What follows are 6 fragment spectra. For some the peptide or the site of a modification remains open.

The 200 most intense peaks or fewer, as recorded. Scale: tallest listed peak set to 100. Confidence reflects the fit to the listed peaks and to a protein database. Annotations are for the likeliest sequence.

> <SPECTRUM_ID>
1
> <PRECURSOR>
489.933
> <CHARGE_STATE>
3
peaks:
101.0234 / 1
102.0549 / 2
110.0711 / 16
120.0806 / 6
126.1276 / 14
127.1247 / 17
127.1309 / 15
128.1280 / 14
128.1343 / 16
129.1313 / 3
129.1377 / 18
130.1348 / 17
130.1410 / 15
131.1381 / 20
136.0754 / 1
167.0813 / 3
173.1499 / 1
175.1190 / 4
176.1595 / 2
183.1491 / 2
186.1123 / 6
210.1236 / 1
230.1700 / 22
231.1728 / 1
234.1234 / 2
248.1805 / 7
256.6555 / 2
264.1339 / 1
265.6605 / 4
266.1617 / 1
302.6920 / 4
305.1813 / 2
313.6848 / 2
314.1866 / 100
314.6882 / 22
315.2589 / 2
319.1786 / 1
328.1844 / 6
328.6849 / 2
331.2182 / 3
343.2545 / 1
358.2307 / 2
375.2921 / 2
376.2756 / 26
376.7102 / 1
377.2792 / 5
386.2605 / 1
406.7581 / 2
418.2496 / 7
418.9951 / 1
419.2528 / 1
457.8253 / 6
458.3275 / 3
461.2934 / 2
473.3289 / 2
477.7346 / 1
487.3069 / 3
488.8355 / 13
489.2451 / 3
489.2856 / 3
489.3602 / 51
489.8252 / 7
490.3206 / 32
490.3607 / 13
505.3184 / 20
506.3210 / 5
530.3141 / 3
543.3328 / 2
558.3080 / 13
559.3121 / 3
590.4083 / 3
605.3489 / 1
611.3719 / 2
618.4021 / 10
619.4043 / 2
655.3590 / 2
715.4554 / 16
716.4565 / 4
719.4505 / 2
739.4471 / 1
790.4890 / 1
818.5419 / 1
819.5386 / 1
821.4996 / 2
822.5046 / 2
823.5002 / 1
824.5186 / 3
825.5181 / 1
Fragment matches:
- 376.2756: y1 +K[TMT6plex]
- 505.3184: y2 +E
- 618.4021: y3 +L
- 715.4554: y4 +P
- 358.2307: y4²⁺
- 406.7581: y5²⁺ +P
- 331.2182: b1 +[TMT6plex]-T
- 418.2496: b2 +S
- 487.3069: y2-H2O
- 558.3080: b4-H3PO4
- 655.3590: b5-H3PO4
- 461.2934: a3
- 102.0549: Imm-E
- 230.1700: whole tag
- 126.1276: tag reporter
- 127.1247: tag reporter
- 127.1309: tag reporter
- 128.1280: tag reporter
- 128.1343: tag reporter
- 129.1313: tag reporter
- 129.1377: tag reporter
- 130.1348: tag reporter
- 130.1410: tag reporter
- 131.1381: tag reporter
- 231.1728: whole tag 13C
- 377.2792: y1 13C
- 419.2528: b2 13C
- 506.3210: y2 13C
- 559.3121: b4-H3PO4 13C
- 619.4043: y3 13C
- 716.4565: y4 13C
Likeliest peptide: [TMT6plex]-TSAS[Phospho]PPLEK[TMT6plex]
Posterior probability: 99%
Bond coverage: 7 of 8
Measured neutral mass: 1466.777 Da

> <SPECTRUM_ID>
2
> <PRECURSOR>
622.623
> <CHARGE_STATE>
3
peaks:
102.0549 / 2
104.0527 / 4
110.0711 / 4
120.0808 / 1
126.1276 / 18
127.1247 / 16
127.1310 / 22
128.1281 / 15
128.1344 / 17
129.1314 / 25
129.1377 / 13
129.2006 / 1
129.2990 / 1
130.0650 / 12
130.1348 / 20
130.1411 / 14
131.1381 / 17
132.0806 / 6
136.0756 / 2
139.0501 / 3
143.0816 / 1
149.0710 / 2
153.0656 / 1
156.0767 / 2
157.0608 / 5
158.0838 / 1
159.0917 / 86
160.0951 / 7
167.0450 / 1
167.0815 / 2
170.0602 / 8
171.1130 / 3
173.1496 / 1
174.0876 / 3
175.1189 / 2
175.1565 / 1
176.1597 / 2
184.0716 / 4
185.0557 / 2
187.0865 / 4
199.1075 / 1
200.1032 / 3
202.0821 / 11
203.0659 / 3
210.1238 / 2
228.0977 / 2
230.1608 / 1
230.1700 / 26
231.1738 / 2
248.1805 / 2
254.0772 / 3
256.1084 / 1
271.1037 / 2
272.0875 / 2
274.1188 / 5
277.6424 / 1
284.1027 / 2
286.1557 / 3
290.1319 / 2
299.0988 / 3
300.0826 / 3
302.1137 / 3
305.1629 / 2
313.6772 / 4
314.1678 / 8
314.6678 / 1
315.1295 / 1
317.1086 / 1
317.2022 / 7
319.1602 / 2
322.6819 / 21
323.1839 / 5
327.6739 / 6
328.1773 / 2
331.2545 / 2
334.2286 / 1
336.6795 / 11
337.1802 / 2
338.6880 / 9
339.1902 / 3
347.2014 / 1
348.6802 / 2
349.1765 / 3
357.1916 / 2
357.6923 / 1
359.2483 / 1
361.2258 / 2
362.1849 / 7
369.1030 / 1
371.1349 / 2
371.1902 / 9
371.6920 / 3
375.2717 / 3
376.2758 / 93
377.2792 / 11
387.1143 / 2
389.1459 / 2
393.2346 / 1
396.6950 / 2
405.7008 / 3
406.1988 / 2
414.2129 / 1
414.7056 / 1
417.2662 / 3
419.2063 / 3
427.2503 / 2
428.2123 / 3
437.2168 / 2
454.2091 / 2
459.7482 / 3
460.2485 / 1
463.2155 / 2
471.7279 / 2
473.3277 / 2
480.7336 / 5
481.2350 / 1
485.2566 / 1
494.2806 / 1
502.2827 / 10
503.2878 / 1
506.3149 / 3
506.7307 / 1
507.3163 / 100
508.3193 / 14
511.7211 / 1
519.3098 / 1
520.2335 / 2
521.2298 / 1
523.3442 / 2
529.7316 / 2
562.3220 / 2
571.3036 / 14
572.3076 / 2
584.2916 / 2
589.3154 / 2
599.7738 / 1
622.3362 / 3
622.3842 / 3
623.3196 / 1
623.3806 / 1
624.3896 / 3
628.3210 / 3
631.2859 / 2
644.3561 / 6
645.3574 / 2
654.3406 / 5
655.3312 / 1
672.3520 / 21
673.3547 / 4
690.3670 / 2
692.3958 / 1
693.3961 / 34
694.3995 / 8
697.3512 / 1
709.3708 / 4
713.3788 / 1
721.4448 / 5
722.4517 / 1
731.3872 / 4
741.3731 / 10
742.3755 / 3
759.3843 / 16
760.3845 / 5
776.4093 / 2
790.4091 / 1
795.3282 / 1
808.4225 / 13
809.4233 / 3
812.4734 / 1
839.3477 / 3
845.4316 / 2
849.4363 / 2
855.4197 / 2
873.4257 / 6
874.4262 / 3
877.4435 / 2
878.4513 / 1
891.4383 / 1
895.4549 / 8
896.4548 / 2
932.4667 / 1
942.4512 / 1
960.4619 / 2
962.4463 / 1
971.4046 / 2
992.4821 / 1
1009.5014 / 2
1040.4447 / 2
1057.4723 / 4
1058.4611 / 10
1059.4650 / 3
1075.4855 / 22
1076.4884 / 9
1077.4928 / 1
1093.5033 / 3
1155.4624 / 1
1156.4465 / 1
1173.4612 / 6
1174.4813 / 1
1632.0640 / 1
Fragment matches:
- 376.2758: y1 +K[TMT6plex]
- 507.3163: y2 +M
- 693.3961: y3 +W
- 347.2014: y3²⁺
- 808.4225: y4 +D
- 895.4549: y5 +S
- 1009.5014: y6 +N
- 317.2022: b1 +[TMT6plex]-S
- 502.2827: b3 +QG
- 971.4046: b7
- 1173.4612: b9 +SD
- 359.2483: y1-NH3
- 338.6880: y3-NH3²⁺
- 790.4091: y4-H2O
- 877.4435: y5-H2O
- 427.2503: b2-H2O
- 485.2566: b3-NH3
- 571.3036: b4-H3PO4
- 672.3520: b5-H3PO4
- 759.3843: b6-H3PO4
- 839.3477: b6-H2O
- 873.4257: b7-H3PO4
- 960.4619: b8-H3PO4
- 1075.4855: b9-H3PO4
- 1155.4624: b9-H2O
- 1156.4465: b9-NH3
- 417.2662: a2
- 174.0876: internal-SN-CO
- 184.0716: internal-SN-H2O
- 185.0557: internal-SD-H2O
- 202.0821: internal-SN
- 203.0659: internal-SD
- 274.1188: internal-DW-CO
- 299.0988: internal-NSD-H2O
- 302.1137: internal-DW
- 317.1086: internal-NSD
- 371.1349: internal-SDW-H2O
- 389.1459: internal-SDW
- 104.0527: Imm-M
- 159.0917: Imm-W
- 230.1700: whole tag
- 126.1276: tag reporter
- 127.1247: tag reporter
- 127.1310: tag reporter
- 128.1281: tag reporter
- 128.1344: tag reporter
- 129.1314: tag reporter
- 129.1377: tag reporter
- 130.1348: tag reporter
- 130.1411: tag reporter
- 131.1381: tag reporter
- 160.0951: Imm-W 13C
- 231.1738: whole tag 13C
- 339.1902: y3-NH3²⁺ 13C
- 377.2792: y1 13C
- 503.2878: b3 13C
- 508.3193: y2 13C
- 572.3076: b4-H3PO4 13C
- 673.3547: b5-H3PO4 13C
- 694.3995: y3 13C
- 760.3845: b6-H3PO4 13C
- 809.4233: y4 13C
- 874.4262: b7-H3PO4 13C
- 878.4513: y5-H2O 13C
- 896.4548: y5 13C
- 1076.4884: b9-H3PO4 13C
- 1077.4928: b9-H3PO4 13C2
Likeliest peptide: [TMT6plex]-SQGS[Phospho]TSNSDWMK[TMT6plex]
Posterior probability: 60%
Close rivals: [TMT6plex]-SQGST[Phospho]SNSDWMK[TMT6plex] [30%]; [TMT6plex]-SQGSTS[Phospho]NSDWMK[TMT6plex] [5%]
Protein: Microtubule-associated protein 1B (Map1b, P15205)
Measured neutral mass: 1864.847 Da

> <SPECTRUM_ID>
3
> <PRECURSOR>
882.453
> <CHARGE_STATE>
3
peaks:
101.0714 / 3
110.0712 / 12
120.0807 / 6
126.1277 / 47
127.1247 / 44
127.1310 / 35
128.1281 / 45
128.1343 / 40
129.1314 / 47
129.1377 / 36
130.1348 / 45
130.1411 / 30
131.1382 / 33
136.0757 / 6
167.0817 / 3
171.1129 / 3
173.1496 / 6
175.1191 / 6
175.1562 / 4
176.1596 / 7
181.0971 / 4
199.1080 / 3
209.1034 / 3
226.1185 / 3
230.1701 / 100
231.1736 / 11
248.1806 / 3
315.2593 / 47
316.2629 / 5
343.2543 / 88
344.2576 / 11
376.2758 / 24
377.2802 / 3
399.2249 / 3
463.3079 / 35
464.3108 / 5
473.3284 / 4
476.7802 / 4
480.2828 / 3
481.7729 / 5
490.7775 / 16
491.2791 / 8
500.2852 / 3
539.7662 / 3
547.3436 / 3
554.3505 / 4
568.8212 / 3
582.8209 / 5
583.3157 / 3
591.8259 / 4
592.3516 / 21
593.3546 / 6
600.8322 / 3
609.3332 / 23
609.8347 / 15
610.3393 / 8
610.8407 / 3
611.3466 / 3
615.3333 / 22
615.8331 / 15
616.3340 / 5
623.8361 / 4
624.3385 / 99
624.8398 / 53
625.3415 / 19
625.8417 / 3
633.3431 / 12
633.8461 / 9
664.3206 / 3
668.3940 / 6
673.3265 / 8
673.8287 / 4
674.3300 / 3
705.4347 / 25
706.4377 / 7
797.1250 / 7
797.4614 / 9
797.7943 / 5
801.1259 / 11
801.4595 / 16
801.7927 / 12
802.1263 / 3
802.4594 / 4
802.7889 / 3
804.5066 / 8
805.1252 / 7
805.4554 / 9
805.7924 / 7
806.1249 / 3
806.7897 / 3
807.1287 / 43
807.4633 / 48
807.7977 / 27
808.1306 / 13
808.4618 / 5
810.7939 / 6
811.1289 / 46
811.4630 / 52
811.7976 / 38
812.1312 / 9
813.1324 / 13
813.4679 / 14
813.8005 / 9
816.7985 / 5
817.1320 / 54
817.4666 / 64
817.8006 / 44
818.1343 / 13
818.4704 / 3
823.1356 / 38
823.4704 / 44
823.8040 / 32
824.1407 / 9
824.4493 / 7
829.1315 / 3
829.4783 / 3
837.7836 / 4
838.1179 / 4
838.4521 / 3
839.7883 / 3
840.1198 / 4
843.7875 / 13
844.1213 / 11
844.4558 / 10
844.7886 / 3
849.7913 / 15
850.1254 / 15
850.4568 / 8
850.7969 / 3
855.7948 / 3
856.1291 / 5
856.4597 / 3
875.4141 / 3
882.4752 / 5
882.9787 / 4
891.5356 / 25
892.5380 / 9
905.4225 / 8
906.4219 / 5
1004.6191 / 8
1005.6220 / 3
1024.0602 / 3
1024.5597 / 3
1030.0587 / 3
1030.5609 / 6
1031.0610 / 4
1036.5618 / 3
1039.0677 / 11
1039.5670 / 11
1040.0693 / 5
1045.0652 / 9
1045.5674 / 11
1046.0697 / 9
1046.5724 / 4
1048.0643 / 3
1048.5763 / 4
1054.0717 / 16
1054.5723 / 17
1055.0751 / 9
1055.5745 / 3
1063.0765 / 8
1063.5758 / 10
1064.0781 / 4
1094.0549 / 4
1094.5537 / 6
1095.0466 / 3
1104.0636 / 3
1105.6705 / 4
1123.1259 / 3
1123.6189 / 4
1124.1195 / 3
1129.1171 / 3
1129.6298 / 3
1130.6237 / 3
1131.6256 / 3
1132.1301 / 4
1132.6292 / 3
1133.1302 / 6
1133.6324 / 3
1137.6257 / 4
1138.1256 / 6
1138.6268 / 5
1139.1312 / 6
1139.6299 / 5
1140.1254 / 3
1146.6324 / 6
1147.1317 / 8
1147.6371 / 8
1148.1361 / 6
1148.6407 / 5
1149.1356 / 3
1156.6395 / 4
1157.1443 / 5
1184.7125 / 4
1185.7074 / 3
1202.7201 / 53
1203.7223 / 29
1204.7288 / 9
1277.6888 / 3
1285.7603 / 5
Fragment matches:
- 376.2758: y1 +K[TMT6plex]
- 463.3079: y2 +S
- 592.3516: y3 +E
- 705.4347: y4 +L
- 804.5066: y5 +V
- 891.5356: y6 +S
- 1004.6191: y7 +I
- 1105.6705: y8 +T
- 1202.7201: y9 +P
- 343.2543: b1 +[TMT6plex]-L
- 554.3505: b3 +PN
- 668.3940: b4 +N
- 539.7662: b7²⁺ +S[Phospho]SR
- 1184.7125: y9-H2O
- 1285.7603: y10-H3PO4
- 824.4493: b6-H3PO4
- 490.7775: b7-H3PO4²⁺
- 582.8209: b9-H3PO4²⁺
- 673.3265: b10-H3PO4²⁺
- 315.2593: a1
- 849.7913: p-H3PO4³⁺
- 399.2249: internal-PTIS
- 230.1701: whole tag
- 126.1277: tag reporter
- 127.1247: tag reporter
- 127.1310: tag reporter
- 128.1281: tag reporter
- 128.1343: tag reporter
- 129.1314: tag reporter
- 129.1377: tag reporter
- 130.1348: tag reporter
- 130.1411: tag reporter
- 131.1382: tag reporter
- 231.1736: whole tag 13C
- 316.2629: a1 13C
- 344.2576: b1 13C
- 377.2802: y1 13C
- 464.3108: y2 13C
- 491.2791: b7-H3PO4²⁺ 13C
- 593.3546: y3 13C
- 673.8287: b10-H3PO4²⁺ 13C
- 674.3300: b10-H3PO4²⁺ 13C2
- 706.4377: y4 13C
- 850.1254: p-H3PO4³⁺ 13C
- 850.4568: p-H3PO4³⁺ 13C2
- 850.7969: p-H3PO4³⁺ 13C3
- 892.5380: y6 13C
- 1005.6220: y7 13C
- 1185.7074: y9-H2O 13C
- 1203.7223: y9 13C
- 1204.7288: y9 13C2
Likeliest peptide: [TMT6plex]-LPNNS[Phospho]SRPST[Phospho]PTISVLESK[TMT6plex]
Posterior probability: 55%
Close rivals: [TMT6plex]-LPNNSS[Phospho]RPST[Phospho]PTISVLESK[TMT6plex] [40%]
Protein: Histone-lysine N-methyltransferase EZH2 (Ezh2, A0A8I6AHI4)
Measured neutral mass: 2644.337 Da

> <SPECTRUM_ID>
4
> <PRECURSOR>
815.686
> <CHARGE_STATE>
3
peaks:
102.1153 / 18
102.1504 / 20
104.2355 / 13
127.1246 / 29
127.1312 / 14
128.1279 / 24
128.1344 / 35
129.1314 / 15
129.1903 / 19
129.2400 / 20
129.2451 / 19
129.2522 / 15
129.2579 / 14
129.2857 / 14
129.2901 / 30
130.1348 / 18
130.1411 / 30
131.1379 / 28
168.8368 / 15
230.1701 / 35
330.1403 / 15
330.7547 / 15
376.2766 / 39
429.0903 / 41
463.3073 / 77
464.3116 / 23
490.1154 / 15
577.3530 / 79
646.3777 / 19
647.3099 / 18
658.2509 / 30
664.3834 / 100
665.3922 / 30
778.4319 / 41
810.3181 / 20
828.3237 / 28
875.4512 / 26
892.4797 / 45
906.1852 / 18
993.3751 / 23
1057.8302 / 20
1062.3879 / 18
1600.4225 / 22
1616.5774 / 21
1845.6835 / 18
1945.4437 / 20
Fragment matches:
- 376.2766: y1 +K[TMT6plex]
- 463.3073: y2 +S
- 577.3530: y3 +N
- 664.3834: y4 +S
- 778.4319: y5 +N
- 892.4797: y6 +N
- 658.2509: b4
- 993.3751: b7 +STM[Oxidation]
- 646.3777: y4-H2O
- 875.4512: y6-NH3
- 647.3099: b5-H3PO4
- 828.3237: b6-H2O
- 1062.3879: b8-H2O
- 330.1403: internal-NTN
- 230.1701: whole tag
- 127.1246: tag reporter
- 127.1312: tag reporter
- 128.1279: tag reporter
- 128.1344: tag reporter
- 129.1314: tag reporter
- 130.1348: tag reporter
- 130.1411: tag reporter
- 131.1379: tag reporter
- 464.3116: y2 13C
- 665.3922: y4 13C
Likeliest peptide: [TMT6plex]-M[Oxidation]S[Phospho]GGSTM[Oxidation]SSGGGNTNNSNSK[TMT6plex]
Posterior probability: 85%
Bond coverage: 8 of 19
Protein: Ldb1 protein (Ldb1, B2RYF3)
Measured neutral mass: 2444.036 Da

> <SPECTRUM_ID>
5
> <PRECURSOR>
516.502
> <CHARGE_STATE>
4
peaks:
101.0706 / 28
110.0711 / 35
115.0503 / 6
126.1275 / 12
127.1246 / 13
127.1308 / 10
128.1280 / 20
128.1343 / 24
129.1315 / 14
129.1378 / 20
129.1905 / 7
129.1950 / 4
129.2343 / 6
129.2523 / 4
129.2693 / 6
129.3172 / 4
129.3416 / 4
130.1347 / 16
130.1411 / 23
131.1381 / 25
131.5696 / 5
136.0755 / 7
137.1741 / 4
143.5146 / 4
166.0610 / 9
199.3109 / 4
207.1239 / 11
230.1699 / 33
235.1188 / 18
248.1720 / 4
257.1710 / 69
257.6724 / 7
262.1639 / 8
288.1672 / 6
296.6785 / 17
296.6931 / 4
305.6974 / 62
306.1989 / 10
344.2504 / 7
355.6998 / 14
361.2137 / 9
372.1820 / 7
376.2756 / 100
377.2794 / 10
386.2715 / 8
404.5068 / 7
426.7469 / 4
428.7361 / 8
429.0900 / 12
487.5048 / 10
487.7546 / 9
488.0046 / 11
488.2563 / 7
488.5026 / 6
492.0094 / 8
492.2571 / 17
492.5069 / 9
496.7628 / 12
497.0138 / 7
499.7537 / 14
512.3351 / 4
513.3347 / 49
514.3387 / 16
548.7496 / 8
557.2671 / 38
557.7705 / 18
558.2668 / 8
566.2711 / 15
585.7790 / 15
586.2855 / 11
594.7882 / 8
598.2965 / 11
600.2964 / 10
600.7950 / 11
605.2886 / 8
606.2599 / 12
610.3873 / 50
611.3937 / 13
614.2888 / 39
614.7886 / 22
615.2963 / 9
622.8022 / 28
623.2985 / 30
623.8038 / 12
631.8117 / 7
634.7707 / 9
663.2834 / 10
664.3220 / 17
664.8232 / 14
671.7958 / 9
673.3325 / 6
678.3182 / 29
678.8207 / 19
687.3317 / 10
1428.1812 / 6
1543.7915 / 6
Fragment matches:
- 376.2756: y1 +K[TMT6plex]
- 513.3347: y2 +H
- 257.1710: y2²⁺
- 610.3873: y3 +P
- 305.6974: y3²⁺
- 426.7469: y6²⁺ +GGQ
- 687.3317: y10²⁺
- 386.2715: b1 +[TMT6plex]-R
- 548.7496: b6²⁺
- 606.2599: b7²⁺ +D
- 404.5068: b7³⁺
- 634.7707: b8²⁺ +G
- 663.2834: b9²⁺ +G
- 361.2137: y4-NH3²⁺
- 296.6785: b3-H3PO4²⁺
- 499.7537: b6-H3PO4²⁺
- 557.2671: b7-H3PO4²⁺
- 585.7790: b8-H3PO4²⁺
- 614.2888: b9-H3PO4²⁺
- 678.3182: b10-H3PO4²⁺
- 492.0094: p-H3PO4⁴⁺
- 115.0503: internal-GG
- 207.1239: internal-PH-CO
- 235.1188: internal-PH
- 101.0706: Imm-Q
- 110.0711: Imm-H
- 136.0755: Imm-Y
- 230.1699: whole tag
- 126.1275: tag reporter
- 127.1246: tag reporter
- 127.1308: tag reporter
- 128.1280: tag reporter
- 128.1343: tag reporter
- 129.1315: tag reporter
- 129.1378: tag reporter
- 130.1347: tag reporter
- 130.1411: tag reporter
- 131.1381: tag reporter
- 257.6724: y2²⁺ 13C
- 306.1989: y3²⁺ 13C
- 377.2794: y1 13C
- 492.2571: p-H3PO4⁴⁺ 13C
- 492.5069: p-H3PO4⁴⁺ 13C2
- 514.3387: y2 13C
- 557.7705: b7-H3PO4²⁺ 13C
- 558.2668: b7-H3PO4²⁺ 13C2
- 586.2855: b8-H3PO4²⁺ 13C
- 611.3937: y3 13C
- 614.7886: b9-H3PO4²⁺ 13C
- 678.8207: b10-H3PO4²⁺ 13C
Likeliest peptide: [TMT6plex]-RHS[Phospho]YENDGGQPHK[TMT6plex]
Posterior probability: 99%
Bond coverage: 9 of 12
Protein: Nuclear cap-binding protein subunit 1 (Ncbp1, Q56A27)
Measured neutral mass: 2061.979 Da

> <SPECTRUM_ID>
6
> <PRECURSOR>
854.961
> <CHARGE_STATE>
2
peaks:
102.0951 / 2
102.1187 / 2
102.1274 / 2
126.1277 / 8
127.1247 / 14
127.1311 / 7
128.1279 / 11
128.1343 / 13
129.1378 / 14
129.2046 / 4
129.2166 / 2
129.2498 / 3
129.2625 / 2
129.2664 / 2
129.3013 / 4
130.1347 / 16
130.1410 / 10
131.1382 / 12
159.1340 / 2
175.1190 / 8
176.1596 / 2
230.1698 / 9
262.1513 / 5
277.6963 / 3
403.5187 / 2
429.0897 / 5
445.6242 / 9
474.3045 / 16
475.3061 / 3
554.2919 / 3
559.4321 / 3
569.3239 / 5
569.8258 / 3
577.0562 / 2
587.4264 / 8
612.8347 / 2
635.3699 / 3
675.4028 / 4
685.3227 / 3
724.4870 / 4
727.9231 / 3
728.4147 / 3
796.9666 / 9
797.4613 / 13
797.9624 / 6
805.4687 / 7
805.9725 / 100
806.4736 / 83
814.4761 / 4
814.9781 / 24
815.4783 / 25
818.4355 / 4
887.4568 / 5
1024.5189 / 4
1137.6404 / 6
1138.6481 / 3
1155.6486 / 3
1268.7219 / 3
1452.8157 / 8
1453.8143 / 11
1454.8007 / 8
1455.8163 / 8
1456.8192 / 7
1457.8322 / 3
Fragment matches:
- 175.1190: y1 +R
- 262.1513: y2 +S
- 474.3045: y4 +LV
- 818.4355: y7 +QTD
- 587.4264: b1 +[TMT6plex]-K[TMT6plex]
- 724.4870: b2 +H
- 887.4568: y8-H3PO4
- 1024.5189: y9-H3PO4
- 1137.6404: b6-H3PO4
- 569.3239: b6-H3PO4²⁺
- 675.4028: b8-H3PO4²⁺
- 559.4321: a1
- 805.9725: p-H3PO4²⁺
- 230.1698: whole tag
- 126.1277: tag reporter
- 127.1247: tag reporter
- 127.1311: tag reporter
- 128.1279: tag reporter
- 128.1343: tag reporter
- 129.1378: tag reporter
- 130.1347: tag reporter
- 130.1410: tag reporter
- 131.1382: tag reporter
- 475.3061: y4 13C
- 569.8258: b6-H3PO4²⁺ 13C
- 806.4736: p-H3PO4²⁺ 13C
- 1138.6481: b6-H3PO4 13C
Likeliest peptide: [TMT6plex]-K[TMT6plex]HS[Phospho]QTDLVSR
Posterior probability: 95%
Bond coverage: 6 of 9
Protein: Tumor protein p53-inducible protein 11 (Tp53i11, B3DMA0)
Measured neutral mass: 1707.907 Da

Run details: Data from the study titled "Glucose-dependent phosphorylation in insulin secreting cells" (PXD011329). Sample from Rattus norvegicus. Proteins were subjected to digestion with trypsin. The instrument was LTQ Orbitrap Elite.